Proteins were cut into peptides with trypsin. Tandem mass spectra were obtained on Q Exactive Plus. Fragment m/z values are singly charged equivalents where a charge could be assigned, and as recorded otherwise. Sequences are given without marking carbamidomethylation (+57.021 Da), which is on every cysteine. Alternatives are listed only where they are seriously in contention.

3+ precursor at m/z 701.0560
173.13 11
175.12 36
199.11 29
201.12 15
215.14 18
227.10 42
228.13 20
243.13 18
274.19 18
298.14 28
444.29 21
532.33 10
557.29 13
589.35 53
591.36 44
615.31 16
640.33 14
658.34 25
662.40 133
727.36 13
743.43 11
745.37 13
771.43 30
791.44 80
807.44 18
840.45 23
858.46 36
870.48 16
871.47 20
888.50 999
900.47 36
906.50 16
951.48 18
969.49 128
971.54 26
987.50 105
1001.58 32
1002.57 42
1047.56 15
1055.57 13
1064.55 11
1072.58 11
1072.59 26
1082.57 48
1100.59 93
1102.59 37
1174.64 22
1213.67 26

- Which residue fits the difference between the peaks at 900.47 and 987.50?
  Delta = 87.03; match: serine (S) (residue mass 87.03).

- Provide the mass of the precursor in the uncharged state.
  Mass (neutral) 2100.146 Da, computed as (m/z − 1.00728) × 3.

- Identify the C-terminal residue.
  Residue: arginine (R).

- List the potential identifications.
  LEKGETLESLIPEAFAVVR - confident

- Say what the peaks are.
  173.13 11 SL-CO internal
175.12 36 y1
199.11 29 PE-CO internal
201.12 15 SL internal
215.14 18 a2
227.10 42 PE internal
228.13 20 ?
243.13 18 b2
274.19 18 y2
298.14 28 PEA internal
444.29 21 y4
532.33 10 ?
557.29 13 b5
589.35 53 ?
591.36 44 y5
615.31 16 PEAFAV internal
640.33 14 b6-H2O
658.34 25 b6
662.40 133 y6
727.36 13 ?
743.43 11 a7
745.37 13 ?
771.43 30 b7
791.44 80 y7
807.44 18 ?
840.45 23 ?
858.46 36 ?
870.48 16 y8-H2O
871.47 20 y8-NH3
888.50 999 y8
900.47 36 b8
906.50 16 ?
951.48 18 ?
969.49 128 b9-H2O
971.54 26 ?
987.50 105 b9
1001.58 32 y9
1002.57 42 ?
1047.56 15 ?
1055.57 13 ?
1064.55 11 ?
1072.58 11 ?
1072.59 26 a10
1082.57 48 b10-H2O
1100.59 93 b10
1102.59 37 ?
1174.64 22 ?
1213.67 26 b11

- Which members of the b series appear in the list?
  b2, b5, b6, b7, b8, b9, b10 and b11.

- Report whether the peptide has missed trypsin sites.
  1, after K3.

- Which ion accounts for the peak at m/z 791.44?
  At m/z 791.44: y7, corresponding to the last 7 residues (EAFAVVR), charge 1+.

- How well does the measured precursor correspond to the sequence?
  By calculation the m/z is 701.0562, which means an error of -0.2 ppm.